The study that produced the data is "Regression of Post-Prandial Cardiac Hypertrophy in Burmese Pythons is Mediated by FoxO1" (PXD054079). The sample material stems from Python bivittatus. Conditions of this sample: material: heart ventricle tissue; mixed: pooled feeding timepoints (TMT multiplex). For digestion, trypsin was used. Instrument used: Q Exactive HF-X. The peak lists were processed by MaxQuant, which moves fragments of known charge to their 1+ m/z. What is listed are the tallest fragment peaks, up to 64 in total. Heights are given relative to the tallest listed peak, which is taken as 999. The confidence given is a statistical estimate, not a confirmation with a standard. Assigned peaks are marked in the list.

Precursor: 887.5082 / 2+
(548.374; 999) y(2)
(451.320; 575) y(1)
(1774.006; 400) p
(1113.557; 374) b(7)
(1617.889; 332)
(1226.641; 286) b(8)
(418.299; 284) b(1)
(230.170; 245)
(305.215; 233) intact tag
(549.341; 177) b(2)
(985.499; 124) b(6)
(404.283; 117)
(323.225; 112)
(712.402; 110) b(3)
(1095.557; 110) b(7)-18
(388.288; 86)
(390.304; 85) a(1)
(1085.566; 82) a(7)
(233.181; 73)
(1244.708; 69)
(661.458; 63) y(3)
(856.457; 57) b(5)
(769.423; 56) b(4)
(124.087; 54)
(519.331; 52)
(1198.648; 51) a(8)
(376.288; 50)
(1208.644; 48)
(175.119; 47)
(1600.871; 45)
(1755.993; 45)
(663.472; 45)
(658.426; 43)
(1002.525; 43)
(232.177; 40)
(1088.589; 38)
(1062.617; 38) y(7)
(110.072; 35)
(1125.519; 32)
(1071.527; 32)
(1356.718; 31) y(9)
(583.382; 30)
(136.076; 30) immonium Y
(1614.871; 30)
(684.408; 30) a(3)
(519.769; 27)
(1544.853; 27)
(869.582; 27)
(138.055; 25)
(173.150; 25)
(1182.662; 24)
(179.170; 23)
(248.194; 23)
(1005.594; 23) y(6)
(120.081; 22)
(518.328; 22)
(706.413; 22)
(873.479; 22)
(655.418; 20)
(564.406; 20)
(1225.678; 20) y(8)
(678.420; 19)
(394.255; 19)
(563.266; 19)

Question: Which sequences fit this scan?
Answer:
#1 [+304.2071]-LMYGSEQIPK[+304.2071] (99%)

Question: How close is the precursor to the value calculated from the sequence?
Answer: Computed m/z 887.5069, giving +1.5 ppm error.

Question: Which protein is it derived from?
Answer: Large ribosomal subunit protein mL45 (MRPL45, A0A9F2KWH5), residues 225 to 234.